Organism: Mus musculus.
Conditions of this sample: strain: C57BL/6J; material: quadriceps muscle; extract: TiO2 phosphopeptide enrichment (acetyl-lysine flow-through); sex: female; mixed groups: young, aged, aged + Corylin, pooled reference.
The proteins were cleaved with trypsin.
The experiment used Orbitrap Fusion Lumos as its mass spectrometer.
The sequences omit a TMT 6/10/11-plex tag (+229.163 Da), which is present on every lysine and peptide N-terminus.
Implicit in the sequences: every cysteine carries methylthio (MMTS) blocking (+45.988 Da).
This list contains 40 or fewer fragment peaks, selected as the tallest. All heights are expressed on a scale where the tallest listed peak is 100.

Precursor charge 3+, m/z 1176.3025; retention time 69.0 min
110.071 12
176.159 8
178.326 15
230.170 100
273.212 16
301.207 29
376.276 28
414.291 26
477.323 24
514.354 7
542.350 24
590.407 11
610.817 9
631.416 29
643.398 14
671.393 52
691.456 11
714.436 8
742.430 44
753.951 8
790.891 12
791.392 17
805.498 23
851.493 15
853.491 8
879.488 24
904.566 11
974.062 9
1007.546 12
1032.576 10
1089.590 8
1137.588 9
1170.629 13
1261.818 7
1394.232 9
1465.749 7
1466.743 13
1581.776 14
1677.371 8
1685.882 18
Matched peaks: 376.276: y1+ +K; 477.323: y2+ +T; 590.407: y3+ +L; 691.456: y4+ +T; 805.498: y5+ +N; 904.566: y6+ +V; 1261.818: y7+ +K; 631.416: y7++; 853.491: y11++; 974.062: y13++ +LQ; 301.207: b1+ +A; 414.291: b2+ +L; 542.350: b3+ +Q; 671.393: b4+ +E; 742.430: b5+ +A; 879.488: b6+ +H; 1007.546: b7+ +Q; 1465.749: b11+; 790.891: b12++ +D; 273.212: a1+; 514.354: a3+; 643.398: a4+; 714.436: a5+; 851.493: a6+; 1170.629: prec-NH3+++; 110.071: immonium H; 230.170: tag ion; 791.392: b12++ 13C
Putative peptide: ALQEAHQQ(deam)TLDDLQAEEDKVNTLTK, 80%; else ALQEAHQQTLDDLQAEEDKVNTLTK selected as M+1, 5%
Deamidation and a 13C precursor both add about 1 Da.
Precursor neutral mass: 3525.886 Da